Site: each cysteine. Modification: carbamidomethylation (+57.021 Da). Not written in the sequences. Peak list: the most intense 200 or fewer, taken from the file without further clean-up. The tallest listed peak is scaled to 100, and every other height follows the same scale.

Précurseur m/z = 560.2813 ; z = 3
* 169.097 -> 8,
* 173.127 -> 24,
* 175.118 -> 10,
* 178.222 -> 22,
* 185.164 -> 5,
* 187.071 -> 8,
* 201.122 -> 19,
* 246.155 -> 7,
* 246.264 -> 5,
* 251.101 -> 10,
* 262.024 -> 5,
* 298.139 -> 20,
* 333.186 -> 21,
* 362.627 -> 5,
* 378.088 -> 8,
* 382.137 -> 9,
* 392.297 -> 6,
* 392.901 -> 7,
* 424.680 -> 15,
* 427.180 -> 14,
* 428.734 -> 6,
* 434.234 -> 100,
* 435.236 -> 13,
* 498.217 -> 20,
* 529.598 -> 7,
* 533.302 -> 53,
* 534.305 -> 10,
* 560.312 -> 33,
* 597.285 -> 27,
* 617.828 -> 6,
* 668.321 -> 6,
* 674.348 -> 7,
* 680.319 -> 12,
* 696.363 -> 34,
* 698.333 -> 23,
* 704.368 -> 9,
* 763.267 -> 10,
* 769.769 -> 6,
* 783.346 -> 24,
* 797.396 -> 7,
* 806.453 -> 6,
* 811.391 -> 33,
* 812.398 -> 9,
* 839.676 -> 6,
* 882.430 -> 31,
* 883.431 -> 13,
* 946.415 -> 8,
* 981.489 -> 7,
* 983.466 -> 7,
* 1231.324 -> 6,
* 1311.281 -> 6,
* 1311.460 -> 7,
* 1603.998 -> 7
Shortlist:
#1 VTPAEEAVADYVTSAR: near certain
Error: +0.6 ppm
Taxon: Mycolicibacterium smegmatis
Observed mass: 1677.822 Da
Peak identities: 434.234 [y4], 533.302 [y5], 696.363 [y6], 811.391 [y7], 882.430 [y8], 597.285 [internal PAEEAV], 173.127 [a2], 698.333 [b7], 333.186 [y3], 498.217 [internal PAEEA], 298.139 [internal PAE], 201.122 [b2], 427.180 [internal PAEE], 883.431 [y8 13C], 435.236 [y4 13C], 680.319 [b7-H2O], 534.305 [y5 13C], 175.118 [y1], 812.398 [y7 13C], 169.097 [internal PA], 187.071 [internal AD], 981.489 [y9], 797.396 [b8], 983.466 [b10], 246.155 [y2]

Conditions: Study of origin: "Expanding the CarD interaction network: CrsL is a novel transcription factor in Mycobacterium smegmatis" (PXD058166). Species of origin: Mycolicibacterium smegmatis. Anti-FLAG M2 resin immunoprecipitation from lysates, elution with 3x FLAG peptide, tryptic digestion; nanoLC on Acclaim PepMap100 50 cm column coupled to Orbitrap Fusion Lumos, label-free. The sample: material: cells; genotype: ApeB-FLAG; treatment: anhydrotetracycline induction; dose: 10 ng/mL anhydrotetracycline; time: stationary phase (24 h); medium: Middlebrook 7H9 with 0.2% glycerol and 0.05% Tween 80; extract: anti-FLAG immunoprecipitation eluate. Proteins were proteolysed with trypsin. The peptide ions were fragmented by HCD; the mass spectrometer was Orbitrap Fusion Lumos.